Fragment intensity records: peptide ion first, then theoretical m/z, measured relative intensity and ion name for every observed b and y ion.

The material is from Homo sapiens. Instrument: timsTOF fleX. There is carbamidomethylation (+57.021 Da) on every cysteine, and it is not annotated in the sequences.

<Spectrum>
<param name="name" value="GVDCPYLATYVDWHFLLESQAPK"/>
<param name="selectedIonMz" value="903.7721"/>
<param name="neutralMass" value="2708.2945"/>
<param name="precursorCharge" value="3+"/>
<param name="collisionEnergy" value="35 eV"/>
<mass_to_charge>839.372 866.938 876.392 885.504 912.906 917.462 952.981 977.440 1009.523 1032.572 1091.054 1134.027 1139.581 1219.596</mass_to_charge>
<int>0.30 0.20 0.13 0.06 0.08 0.42 1.00 0.07 0.31 0.16 0.15 0.15 0.32 0.34</int>
<ann>"b(14)^2+" "y(14)^2+" "b(8)" "y(8)" "b(15)^2+" "y(15)^2+" "y(16)^2+" "b(9)" "y(17)^2+" "y(9)" "y(18)^2+" "b(19)^2+" "y(19)^2+" "y(20)^2+"</ann>
</Spectrum>

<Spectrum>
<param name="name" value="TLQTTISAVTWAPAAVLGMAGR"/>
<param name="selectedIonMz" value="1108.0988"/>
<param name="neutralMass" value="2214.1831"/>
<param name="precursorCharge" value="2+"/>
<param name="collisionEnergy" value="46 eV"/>
<mass_to_charge>491.239 816.446 845.466 915.515 942.519 1013.556 1016.562 1199.635 1202.642 1273.679 1300.683 1399.751</mass_to_charge>
<int>0.03 0.01 0.05 0.04 0.10 1.00 0.40 0.07 0.07 0.02 0.05 0.03</int>
<ann>"y(5)" "b(8)" "y(9)" "b(9)" "y(10)" "y(11)" "b(10)" "y(12)" "b(11)" "b(12)" "y(13)" "y(14)"</ann>
</Spectrum>

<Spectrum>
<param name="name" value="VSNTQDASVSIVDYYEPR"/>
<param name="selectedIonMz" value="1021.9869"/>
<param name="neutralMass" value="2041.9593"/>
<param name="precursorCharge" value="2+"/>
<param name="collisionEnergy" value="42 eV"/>
<mass_to_charge>727.341 902.421 941.436 1054.520 1102.537 1141.552 1201.606</mass_to_charge>
<int>0.93 0.17 0.37 0.39 0.36 0.66 1.00</int>
<ann>"y(5)" "b(9)" "y(7)" "y(8)" "b(11)" "y(9)" "b(12)"</ann>
</Spectrum>

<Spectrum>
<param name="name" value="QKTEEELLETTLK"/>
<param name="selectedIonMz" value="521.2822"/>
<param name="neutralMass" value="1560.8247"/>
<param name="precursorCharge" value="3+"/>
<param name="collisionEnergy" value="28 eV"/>
<mass_to_charge>704.419 817.503 858.420 946.546 971.504 1100.547</mass_to_charge>
<int>0.29 1.00 0.81 0.46 0.67 0.13</int>
<ann>"y(6)" "y(7)" "b(7)" "y(8)" "b(8)" "b(9)"</ann>
</Spectrum>